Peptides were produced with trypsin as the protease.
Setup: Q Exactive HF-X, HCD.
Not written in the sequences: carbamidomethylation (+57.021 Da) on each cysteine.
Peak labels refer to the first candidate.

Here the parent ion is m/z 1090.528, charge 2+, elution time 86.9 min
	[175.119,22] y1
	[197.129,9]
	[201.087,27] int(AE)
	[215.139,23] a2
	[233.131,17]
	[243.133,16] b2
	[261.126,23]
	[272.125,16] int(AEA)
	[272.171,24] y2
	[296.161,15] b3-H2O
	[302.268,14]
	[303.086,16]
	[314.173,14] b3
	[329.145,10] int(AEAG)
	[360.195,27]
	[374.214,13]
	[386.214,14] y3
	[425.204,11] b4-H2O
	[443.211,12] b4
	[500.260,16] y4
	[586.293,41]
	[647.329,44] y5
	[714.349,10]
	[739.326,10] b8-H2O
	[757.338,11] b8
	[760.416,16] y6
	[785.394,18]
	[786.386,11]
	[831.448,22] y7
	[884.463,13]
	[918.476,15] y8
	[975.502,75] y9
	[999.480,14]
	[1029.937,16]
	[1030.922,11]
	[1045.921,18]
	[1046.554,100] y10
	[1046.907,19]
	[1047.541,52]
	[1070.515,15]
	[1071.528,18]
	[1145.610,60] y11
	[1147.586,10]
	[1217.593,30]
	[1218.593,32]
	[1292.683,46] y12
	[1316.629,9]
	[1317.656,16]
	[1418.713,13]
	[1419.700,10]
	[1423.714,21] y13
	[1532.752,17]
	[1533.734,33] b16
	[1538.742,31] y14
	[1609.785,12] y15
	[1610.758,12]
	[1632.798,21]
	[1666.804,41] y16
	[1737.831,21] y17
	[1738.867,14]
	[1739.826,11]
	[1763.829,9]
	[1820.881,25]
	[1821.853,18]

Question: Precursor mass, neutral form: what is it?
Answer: 2179.041 Da, where the mass equals 2 times (m/z − 1.00728).

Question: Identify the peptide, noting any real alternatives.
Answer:
- EIAEAGADMFVAGSAIFNNPR (confidence 0.99)

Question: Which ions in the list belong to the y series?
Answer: y1, y2, y3, y4, y5, y6, y7, y8, y9, y10, y11, y12, y13, y14, y15, y16 and y17.